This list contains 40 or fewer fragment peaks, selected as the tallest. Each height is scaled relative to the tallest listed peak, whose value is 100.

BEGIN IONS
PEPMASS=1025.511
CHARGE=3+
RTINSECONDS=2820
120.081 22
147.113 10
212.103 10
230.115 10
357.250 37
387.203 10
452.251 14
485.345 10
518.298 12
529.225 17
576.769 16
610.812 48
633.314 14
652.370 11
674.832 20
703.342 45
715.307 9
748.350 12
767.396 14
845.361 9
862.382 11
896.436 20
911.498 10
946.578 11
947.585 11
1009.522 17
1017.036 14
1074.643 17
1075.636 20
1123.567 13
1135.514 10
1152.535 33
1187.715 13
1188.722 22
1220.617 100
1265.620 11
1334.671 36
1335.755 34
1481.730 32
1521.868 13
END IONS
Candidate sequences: {"VASFINDNYQITGAVFNPNLEDSLSFAK": "good, 90%"}
Formula: C139H208N34O45
Theoretical neutral mass: 3073.5033 Da
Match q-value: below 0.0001
Protein: Oxidoreductase domain protein (Celly_1665, F0RAT3)
Order taken from the database: V1-I5, N6-Q10, T12-V15, S23-L24, S25-A27
Explained peaks: 147.11 = y1+ +K, 452.25 = y4+ +SFA, 652.37 = y6+ +SL, 767.40 = y7+ +D, 896.44 = y8+ +E, 1009.52 = y9+ +L, 1123.57 = y10+ +N, 1220.62 = y11+ +P, 610.81 = y11++, 1334.67 = y12+ +N, 1481.73 = y13+ +F, 518.30 = b5+, 1152.54 = b10+, 1265.62 = b11+ +I, 387.20 = b4-H2O+, 1135.51 = b10-NH3+, 212.10 = internal NP, 230.12 = internal TGA, 120.08 = immonium F
Probable second peptide in the scan: DLGNEWFIQFSNLKPLK/2 at m/z 1025.04, with 357.25 = y3+, 485.35 = y4+, 529.23 = b5+, 715.31 = b6+, 946.58 = y8+, 1187.72 = y10+

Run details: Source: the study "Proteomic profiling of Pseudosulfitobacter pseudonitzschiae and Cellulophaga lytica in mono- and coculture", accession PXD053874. Organisms in this study: Cellulophaga lytica and Pseudosulfitobacter pseudonitzschiae. Conditions of this sample: material: cells from agar colonies; medium: RMAR agar (1.2% agar). Digestion enzyme: trypsin. For these measurements the instrument was Orbitrap Exploris 480 and fragmentation was done by HCD.